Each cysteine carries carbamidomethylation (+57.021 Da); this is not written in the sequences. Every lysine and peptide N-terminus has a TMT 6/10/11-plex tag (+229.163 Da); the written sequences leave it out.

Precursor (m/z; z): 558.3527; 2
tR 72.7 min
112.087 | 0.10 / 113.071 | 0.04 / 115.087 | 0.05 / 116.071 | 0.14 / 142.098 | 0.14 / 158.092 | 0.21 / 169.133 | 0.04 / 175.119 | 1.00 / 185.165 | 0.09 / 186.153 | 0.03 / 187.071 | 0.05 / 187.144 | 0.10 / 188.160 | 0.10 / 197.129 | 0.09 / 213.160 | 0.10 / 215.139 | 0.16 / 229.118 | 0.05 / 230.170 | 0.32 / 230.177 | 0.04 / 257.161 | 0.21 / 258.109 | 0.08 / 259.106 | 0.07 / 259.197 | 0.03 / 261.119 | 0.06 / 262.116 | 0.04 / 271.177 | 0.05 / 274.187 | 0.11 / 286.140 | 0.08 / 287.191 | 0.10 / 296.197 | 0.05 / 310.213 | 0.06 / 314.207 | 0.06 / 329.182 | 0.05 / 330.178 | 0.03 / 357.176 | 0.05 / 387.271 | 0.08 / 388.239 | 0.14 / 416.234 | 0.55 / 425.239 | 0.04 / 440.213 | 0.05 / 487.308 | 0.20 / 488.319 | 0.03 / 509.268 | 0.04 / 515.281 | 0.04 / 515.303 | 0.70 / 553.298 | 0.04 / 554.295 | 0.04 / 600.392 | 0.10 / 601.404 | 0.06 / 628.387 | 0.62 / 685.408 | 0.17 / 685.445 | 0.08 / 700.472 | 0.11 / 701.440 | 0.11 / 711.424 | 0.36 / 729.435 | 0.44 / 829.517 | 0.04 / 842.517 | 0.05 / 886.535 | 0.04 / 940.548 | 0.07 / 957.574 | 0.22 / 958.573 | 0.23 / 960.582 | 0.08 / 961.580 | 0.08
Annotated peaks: [(175.119, "y1 +R"), (274.187, "y2 +V"), (387.271, "y3 +I"), (488.319, "y4 +T"), (601.404, "y5 +L"), (700.472, "y6 +V"), (829.517, "y7 +E"), (287.191, "b1 +G"), (416.234, "b2 +E"), (515.303, "b3 +V"), (628.387, "b4 +L"), (729.435, "b5 +T"), (842.517, "b6 +I"), (158.092, "y1-NH3"), (257.161, "y2-NH3"), (711.424, "b5-H2O"), (259.197, "a1"), (388.239, "a2"), (487.308, "a3"), (600.392, "a4"), (701.440, "a5"), (185.165, "int(VL-CO)"), (187.144, "int(LT-CO)"), (197.129, "int(LT-H2O)"), (213.160, "int(VL)"), (215.139, "int(LT)"), (229.118, "int(EV)"), (296.197, "int(VLT-H2O)"), (314.207, "int(VLT)"), (112.087, "R-NH3 immonium"), (230.170, "cleaved tag")]
Putative peptide: GEVLTIVR
Match confidence: 0.99
Lower-ranked matches: none found
Modifications: only the fixed ones
Matched intensity: 73%
Precursor neutral mass: 1114.691 Da

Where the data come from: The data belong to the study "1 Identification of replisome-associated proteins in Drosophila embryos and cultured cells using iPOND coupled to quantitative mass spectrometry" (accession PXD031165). The analysed material came from Drosophila melanogaster. iPOND (isolation of proteins on nascent DNA) coupled to TMT quantitative proteomics was used to identify replication fork-associated proteins in post-MZT Drosophila embryos and cultured S2 cells. EdU pulse-labelled samples were compared with thymidine chase controls across biological replicates multiplexed in one TMT experiment per system. The sample: material: whole embryos; time: 3-5 h after egg laying (post-MZT); extract: iPOND streptavidin pull-down of EdU-labelled nascent chromatin; multiplexed conditions: EdU pulse and thymidine chase replicates. Digestion: trypsin. Tandem mass spectra were obtained by HCD.